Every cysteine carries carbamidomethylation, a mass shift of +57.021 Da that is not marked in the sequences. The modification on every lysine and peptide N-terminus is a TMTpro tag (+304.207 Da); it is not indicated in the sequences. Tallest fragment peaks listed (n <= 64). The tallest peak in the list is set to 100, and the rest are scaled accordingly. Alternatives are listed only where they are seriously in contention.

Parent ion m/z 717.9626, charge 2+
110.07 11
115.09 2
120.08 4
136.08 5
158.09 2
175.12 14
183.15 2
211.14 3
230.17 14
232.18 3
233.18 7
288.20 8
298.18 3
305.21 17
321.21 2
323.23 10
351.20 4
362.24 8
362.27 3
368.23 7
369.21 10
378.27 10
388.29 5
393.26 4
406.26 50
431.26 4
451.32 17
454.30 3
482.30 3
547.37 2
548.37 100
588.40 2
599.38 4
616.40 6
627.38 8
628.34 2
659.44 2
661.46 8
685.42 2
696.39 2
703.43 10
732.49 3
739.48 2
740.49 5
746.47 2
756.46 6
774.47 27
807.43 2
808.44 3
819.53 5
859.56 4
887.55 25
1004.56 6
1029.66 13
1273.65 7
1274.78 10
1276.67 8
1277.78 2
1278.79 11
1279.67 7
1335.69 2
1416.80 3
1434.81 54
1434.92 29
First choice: TPLSAIPK
Match confidence: 99%
PTMs: only the fixed ones | Chemical formula: C54[13C]14H117N11[15N]4O17 | Bond coverage: 6 of 7 | Protein match: non-specific serine/threonine protein kinase (ALPK3, A0A9F2MY22) | Observed mass: 1433.911 Da | Order not fixed by the main ion series: P2-L3
Fragment annotation:
- 548.37: y2
- 406.26: b1
- 1434.92: precursor
- 774.47: b5
- 887.55: b6
- 451.32: y1
- 305.21: cleaved tag
- 1029.66: y7
- 703.43: b4
- 378.27: a1
- 369.21: int. PLSA
- 661.46: y3
- 616.40: b3
- 756.46: b5-H2O
- 819.53: y5
- 859.56: a6
- 482.30: int. PLSAI
- 732.49: y4
- 298.18: int. PLS
- 211.14: int. PL
- 183.15: int. PL-CO
- 746.47: a5
- 685.42: b4-H2O
- 588.40: a3

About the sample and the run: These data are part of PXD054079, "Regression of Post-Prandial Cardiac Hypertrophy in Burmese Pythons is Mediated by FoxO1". In terms of species, the sample is from Python bivittatus. Recorded for this sample: material: heart ventricle tissue; mixed: pooled feeding timepoints (TMT multiplex). Cleaved with trypsin. Measured on Q Exactive HF-X. Multiply charged fragments may be listed at their singly charged m/z, since the data were charge-deconvoluted.